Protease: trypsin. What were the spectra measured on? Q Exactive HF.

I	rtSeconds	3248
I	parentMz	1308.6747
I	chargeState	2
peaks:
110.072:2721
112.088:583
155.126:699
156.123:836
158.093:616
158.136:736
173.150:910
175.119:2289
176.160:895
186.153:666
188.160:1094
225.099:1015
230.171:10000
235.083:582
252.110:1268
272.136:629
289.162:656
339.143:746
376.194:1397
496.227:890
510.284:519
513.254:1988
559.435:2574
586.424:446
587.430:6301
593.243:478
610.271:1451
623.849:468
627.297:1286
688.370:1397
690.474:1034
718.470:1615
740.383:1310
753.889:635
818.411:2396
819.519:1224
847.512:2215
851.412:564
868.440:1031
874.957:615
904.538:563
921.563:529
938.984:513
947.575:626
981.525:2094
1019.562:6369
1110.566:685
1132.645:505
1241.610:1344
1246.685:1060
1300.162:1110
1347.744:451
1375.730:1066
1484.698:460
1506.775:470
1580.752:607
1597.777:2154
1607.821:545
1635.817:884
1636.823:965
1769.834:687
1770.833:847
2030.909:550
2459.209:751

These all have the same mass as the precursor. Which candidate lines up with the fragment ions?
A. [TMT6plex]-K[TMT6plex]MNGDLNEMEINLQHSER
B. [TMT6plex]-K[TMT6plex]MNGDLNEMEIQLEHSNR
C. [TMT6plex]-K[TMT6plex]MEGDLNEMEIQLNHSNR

C, i.e. [TMT6plex]-K[TMT6plex]MEGDLNEMEIQLNHSNR. Matched b and y fragment ions: 3 for A, 6 for B and 27 for C.

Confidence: 0.99
Fragment annotation: 230.17 cleaved tag, 1019.56 b5+, 587.43 b1+, 110.07 imm(H), 559.44 a1+, 818.41 b10++, 175.12 y1+, 847.51 b3+, 1597.78 y13+, 981.53 y8+, 513.25 y4+, 718.47 b2+, 610.27 y5-NH3+, 376.19 y3+, 1241.61 y10+, 740.38 y6+, 627.30 y5+, 252.11 internal NH, 819.52 a3+, 1300.16 precursor-NH3++, 1375.73 b8+, 1246.69 b7+, 690.47 a2+, 868.44 y7+, 225.10 internal HS, 1636.82 b10+ M+1, 496.23 y4-NH3+, 1635.82 b10+, 1770.83 y15+ M+1, 339.14 internal NHS, 1769.83 y15+, 1110.57 y9+, 289.16 y2+, 753.89 b9++, 272.14 y2-NH3+, 158.09 y1-NH3+, 874.96 b11++, 1580.75 y13-NH3+, 112.09 imm(R-NH3), 851.41 y7-NH3+, 904.54 b4+, 1607.82 a10+, 938.98 b12++, 1132.65 b6+, 1506.78 b9+, 1484.70 y12+, 1347.74 a8+